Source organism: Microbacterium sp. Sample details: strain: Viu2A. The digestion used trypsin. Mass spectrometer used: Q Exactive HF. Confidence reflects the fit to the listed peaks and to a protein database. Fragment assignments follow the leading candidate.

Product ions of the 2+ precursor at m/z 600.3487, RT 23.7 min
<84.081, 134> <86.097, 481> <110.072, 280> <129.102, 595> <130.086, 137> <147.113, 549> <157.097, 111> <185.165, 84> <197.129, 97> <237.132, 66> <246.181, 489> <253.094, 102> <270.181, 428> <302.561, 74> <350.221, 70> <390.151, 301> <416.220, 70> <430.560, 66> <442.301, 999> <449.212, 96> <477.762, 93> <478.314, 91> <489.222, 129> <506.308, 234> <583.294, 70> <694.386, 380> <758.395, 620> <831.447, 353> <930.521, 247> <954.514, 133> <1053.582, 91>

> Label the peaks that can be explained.
y1 +K 147.113
y2 +V 246.181
y4 +PV 442.301
y6 +HD 694.386
y7 +H 831.447
y8 +V 930.521
b2 +GV 157.097
b3 +I 270.181
b5 +VH 506.308
b7 +HD 758.395
b9 +PV 954.514
b9^2+ 477.762
b10 +V 1053.582
y1-17 130.086
a2 129.102
a5 478.314
int PV 197.129
int HD 253.094
int IVH 350.221
int HHD 390.151
int HDPV 449.212
int VHHD 489.222
immonium K-17 84.081
immonium L/I 86.097
immonium H 110.072

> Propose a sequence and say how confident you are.
GVIVHHDPVVK 99%